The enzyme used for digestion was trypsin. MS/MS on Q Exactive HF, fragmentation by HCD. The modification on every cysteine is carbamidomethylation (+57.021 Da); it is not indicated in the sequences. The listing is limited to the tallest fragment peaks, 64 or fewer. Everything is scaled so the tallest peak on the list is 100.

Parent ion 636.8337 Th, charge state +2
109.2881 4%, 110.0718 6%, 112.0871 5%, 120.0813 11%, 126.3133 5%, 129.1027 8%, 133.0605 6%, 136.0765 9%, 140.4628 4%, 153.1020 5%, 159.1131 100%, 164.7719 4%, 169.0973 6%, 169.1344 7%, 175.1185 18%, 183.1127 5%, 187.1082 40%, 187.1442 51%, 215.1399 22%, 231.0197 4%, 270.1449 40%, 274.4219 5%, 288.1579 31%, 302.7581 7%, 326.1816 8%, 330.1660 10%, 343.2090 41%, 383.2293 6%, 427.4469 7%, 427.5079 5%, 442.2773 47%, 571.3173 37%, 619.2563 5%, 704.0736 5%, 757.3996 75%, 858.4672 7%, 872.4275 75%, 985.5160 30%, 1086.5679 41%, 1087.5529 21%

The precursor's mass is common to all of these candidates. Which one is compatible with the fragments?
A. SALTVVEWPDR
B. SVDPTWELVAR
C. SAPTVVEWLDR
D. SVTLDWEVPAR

The answer is SVTLDWEVPAR, option D.

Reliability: firm, 99%
Ions assigned: 159.1131 = a2; 757.3996 = y6; 872.4275 = y7; 187.1442 = int. TL-CO; 442.2773 = y4; 343.2090 = y3; 1086.5679 = y9; 270.1449 = b3-H2O; 187.1082 = b2; 571.3173 = y5; 288.1579 = b3; 985.5160 = y8; 215.1399 = int. TL; 175.1185 = y1; 330.1660 = int. TLD; 326.1816 = y3-NH3; 169.0973 = b2-H2O; 383.2293 = b4-H2O; 112.0871 = R-NH3 immonium